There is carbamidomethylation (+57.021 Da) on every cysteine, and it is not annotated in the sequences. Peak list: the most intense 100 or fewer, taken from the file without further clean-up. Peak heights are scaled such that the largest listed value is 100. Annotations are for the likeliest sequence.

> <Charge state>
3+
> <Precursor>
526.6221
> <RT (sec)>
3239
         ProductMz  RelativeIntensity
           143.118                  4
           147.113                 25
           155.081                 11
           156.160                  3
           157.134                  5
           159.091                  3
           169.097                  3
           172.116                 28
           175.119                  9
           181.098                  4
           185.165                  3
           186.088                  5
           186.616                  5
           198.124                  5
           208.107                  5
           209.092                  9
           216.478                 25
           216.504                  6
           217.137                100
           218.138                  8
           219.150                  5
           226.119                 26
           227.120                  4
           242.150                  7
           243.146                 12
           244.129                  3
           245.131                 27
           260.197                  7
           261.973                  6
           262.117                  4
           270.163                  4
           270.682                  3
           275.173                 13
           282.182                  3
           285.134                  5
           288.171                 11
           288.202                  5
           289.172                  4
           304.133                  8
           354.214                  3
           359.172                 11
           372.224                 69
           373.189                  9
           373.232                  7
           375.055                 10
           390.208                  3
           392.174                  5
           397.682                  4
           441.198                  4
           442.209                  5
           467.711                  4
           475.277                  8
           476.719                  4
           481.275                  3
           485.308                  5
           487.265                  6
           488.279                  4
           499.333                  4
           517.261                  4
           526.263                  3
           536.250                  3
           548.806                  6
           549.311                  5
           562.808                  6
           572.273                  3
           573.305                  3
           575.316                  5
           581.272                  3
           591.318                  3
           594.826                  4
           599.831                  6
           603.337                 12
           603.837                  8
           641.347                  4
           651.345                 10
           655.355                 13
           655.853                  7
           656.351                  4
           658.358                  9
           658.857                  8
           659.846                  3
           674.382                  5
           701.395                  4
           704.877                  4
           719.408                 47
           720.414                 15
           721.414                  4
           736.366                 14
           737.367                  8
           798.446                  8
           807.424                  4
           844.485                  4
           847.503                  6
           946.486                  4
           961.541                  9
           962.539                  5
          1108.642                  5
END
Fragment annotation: 147.113: y1, 260.197: y2, 719.408: y7, 847.503: y8, 961.541: y9, 481.275: y9++, 603.337: y11++, 245.131: b2, 373.189: b3, 701.395: y7-H2O, 594.826: y11-NH3++, 658.358: y12-H2O++, 227.120: b2-H2O, 217.137: a2, 359.172: int. PFN, 487.265: int. PFNK, 573.305: int. PGGTFI, 218.138: a2 13C, 603.837: y11++ 13C, 658.857: y12-H2O++ 13C, 720.414: y7 13C, 721.414: y7 13C2, 962.539: y9 13C
Suggested sequence: MIQPFNKPGGTFIK [secure, 99%]
Mods: none; Theoretical neutral mass: 1576.8436 Da; Precursor error: +0.6 ppm; Matched intensity: 38%; Cleavages seen: 7 of 13; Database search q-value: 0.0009; Protein match: DBIRD complex subunit ZNF326 (ZNF326, F1MJM0); Order not fixed by the main ion series: M1-I2, P4-F5, P8-F12

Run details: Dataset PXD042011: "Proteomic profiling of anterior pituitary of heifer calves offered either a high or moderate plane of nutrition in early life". Taxonomy: Bos taurus. Sample conditions: material: anterior pituitary; time: 21 weeks of age. The digesting enzyme was trypsin. Acquired on Q Exactive HF with HCD.